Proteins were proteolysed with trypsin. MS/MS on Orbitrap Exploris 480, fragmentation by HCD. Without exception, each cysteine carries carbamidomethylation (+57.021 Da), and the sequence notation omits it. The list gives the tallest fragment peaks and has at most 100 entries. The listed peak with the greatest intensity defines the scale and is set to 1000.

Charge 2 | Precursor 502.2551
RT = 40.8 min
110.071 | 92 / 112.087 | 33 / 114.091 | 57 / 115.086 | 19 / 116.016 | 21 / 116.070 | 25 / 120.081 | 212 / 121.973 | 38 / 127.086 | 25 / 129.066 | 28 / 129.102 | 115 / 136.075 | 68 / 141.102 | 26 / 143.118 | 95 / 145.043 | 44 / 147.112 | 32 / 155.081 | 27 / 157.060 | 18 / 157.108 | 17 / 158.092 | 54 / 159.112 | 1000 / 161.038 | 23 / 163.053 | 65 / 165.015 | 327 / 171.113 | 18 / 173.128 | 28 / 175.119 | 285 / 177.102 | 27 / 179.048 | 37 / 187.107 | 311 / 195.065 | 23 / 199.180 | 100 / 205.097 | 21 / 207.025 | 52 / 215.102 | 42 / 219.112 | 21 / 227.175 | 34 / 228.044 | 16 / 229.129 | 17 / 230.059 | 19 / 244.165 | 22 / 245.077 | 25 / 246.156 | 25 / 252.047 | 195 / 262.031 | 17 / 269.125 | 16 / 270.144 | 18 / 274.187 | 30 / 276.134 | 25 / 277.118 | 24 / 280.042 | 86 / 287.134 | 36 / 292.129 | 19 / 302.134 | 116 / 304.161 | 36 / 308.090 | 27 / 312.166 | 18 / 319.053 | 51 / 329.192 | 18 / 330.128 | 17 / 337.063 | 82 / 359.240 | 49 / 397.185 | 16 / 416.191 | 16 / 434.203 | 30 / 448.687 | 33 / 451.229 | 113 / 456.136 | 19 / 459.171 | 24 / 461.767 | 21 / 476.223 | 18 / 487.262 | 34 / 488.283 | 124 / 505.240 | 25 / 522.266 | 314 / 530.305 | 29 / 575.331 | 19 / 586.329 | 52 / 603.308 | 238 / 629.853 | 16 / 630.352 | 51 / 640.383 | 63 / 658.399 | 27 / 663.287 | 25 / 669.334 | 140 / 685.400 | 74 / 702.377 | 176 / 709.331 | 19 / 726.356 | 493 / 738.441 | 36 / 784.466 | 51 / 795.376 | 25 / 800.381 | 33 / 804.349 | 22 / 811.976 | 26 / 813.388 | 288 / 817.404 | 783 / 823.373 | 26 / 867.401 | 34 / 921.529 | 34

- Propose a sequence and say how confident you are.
  1. SVDVDELAR (prob. 0.99)

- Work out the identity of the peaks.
  immonium R-NH3 112.087 | y1-H2O 157.108 | y1-NH3 158.092 | a2 159.112 | y1 175.119 | b2 187.107 | y2-NH3 229.129 | y2 246.156 | b3 302.134 | int. DVD 330.128 | y3 359.240 | int. DVDE 459.171 | y4 488.283 | y5 603.308 | y6 702.377 | y7-NH3 800.381 | y7 817.404